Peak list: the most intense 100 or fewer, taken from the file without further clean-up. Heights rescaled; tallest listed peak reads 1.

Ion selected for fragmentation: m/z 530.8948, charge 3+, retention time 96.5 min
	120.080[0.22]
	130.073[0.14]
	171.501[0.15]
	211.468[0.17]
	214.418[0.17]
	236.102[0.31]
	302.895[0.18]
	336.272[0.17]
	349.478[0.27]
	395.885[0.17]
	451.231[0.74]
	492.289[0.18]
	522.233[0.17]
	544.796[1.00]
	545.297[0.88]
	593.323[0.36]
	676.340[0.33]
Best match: AS[+79.9663]S[+79.9663]PPDRIDIFGR
Estimated probability: 90%
Mods: phosphorylation on S2 and phosphorylation on S3
Chemical formula: C62H101N19O26P2
Calculated mass: 1589.6640 Da
Mass error: -0.9 ppm
Share of listed intensity explained: 50%
Measured neutral mass: 1589.663 Da
Order not shown by the fragments: A1-S3, P5-D9, I10-R13
Labelled peaks: imm(F) 120.080; y10^3 395.885; y4 492.289; y9^2 544.796; y9^2 13C 545.297; y10^2 593.323

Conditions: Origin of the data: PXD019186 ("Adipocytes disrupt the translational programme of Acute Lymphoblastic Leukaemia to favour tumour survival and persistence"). Sample origin: Homo sapiens. Conditions of this sample: strain: Nalm-6; material: leukaemia cells isolated from co-culture; health: acute lymphoblastic leukaemia; medium: RPMI 1640 with 10% FBS; extract: phosphopeptides (TiO2 enrichment). The protease here was trypsin. MS instrument: Q Exactive | fragmentation: HCD.